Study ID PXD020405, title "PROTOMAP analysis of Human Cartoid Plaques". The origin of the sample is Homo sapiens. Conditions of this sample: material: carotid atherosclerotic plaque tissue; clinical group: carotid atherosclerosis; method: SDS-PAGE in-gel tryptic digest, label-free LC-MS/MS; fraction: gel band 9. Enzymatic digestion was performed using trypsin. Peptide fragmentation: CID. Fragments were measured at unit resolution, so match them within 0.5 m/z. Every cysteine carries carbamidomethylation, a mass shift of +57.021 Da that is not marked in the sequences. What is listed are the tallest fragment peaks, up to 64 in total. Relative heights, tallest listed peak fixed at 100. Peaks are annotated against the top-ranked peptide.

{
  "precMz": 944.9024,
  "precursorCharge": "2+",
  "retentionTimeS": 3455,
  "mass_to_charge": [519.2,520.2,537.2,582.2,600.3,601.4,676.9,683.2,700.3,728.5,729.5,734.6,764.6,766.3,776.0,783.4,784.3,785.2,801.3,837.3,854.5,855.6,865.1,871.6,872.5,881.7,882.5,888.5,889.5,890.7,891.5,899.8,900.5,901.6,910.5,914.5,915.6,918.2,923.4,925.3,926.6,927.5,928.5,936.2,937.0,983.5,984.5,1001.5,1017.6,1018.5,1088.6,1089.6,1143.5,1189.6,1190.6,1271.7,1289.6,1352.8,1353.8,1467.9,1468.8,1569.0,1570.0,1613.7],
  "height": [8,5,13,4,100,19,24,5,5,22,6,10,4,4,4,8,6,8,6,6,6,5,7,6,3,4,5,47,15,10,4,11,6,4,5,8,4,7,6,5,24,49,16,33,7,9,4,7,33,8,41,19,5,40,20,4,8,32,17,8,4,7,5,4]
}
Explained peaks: 600.3: y(5), 728.5: y(6) +K, 888.5: y(7) +C, 1017.6: y(8) +E, 1088.6: y(9) +A, 1189.6: y(10) +T, 1352.8: y(11) +Y, 676.9: y(11)++, 734.6: y(12)++ +D, 865.1: y(14)++ +CT, 537.2: b(4), 700.3: b(5) +Y, 801.3: b(6) +T, 1001.5: b(8) +AE, 1289.6: b(10) +CK, 1613.7: b(13) +PQV, 519.2: b(4)-H2O, 983.5: b(8)-H2O, 1143.5: b(9)-H2O, 936.2: prec-H2O++, 601.4: y(5) 13C, 729.5: y(6) 13C, 889.5: y(7) 13C, 984.5: b(8)-H2O 13C, 1018.5: y(8) 13C, 1089.6: y(9) 13C, 1190.6: y(10) 13C, 1353.8: y(11) 13C
Peptide matches:
1. CCTDYTAECKPQVTR (99%)
Mods: only the fixed ones
Elemental formula: C75H121N23O28S3
Calculated monoisotopic mass: 1887.7914 Da
Precursor mass error: -0.6 ppm
Backbone bonds with an ion: 10 of 14
Source protein: Vitronectin (VTN, P04004)
Peptide ends: one end was not made by the enzyme